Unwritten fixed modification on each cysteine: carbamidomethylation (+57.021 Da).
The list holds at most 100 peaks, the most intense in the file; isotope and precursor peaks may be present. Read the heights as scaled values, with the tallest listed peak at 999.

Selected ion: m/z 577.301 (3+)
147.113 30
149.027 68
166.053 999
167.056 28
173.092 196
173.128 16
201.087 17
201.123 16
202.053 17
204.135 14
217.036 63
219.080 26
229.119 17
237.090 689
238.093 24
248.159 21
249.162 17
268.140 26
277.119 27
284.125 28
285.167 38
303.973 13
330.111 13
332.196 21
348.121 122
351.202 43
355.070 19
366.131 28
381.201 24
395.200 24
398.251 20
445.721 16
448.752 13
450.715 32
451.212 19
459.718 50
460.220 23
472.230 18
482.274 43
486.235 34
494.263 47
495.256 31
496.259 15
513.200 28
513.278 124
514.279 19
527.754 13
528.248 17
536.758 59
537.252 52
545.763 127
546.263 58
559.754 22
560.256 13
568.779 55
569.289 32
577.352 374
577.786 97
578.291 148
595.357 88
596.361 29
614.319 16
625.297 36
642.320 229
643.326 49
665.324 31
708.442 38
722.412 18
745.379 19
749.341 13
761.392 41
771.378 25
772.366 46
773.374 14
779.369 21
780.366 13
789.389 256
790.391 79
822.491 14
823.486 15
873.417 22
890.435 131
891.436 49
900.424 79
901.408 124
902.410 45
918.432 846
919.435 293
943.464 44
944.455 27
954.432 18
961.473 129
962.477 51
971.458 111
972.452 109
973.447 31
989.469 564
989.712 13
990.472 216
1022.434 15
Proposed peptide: VRPEIINENGNPSYK
How sure: highly likely
Also possible: -
PTMs: none; Calculated monoisotopic mass: 1728.8795 Da; Explained intensity: 5%; Species: Bos taurus; Residues whose order the peaks leave open: V1-E4, G10-N11, P12-Y14
Fragment annotation: y1 at 147.113, b4 at 482.274, y4 at 494.263, y10-NH3^2 at 559.754, y10-NH3^2 M+1 at 560.256, b5 at 595.357, b5 M+1 at 596.361, y6 at 665.324, b6 at 708.442, y7 at 779.369, y7 M+1 at 780.366, b7 at 822.491

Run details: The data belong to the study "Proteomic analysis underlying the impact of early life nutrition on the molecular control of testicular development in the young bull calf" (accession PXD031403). Sample species: Bos taurus. Digestion enzyme: trypsin. MS2 spectra: HCD, acquired on Q Exactive.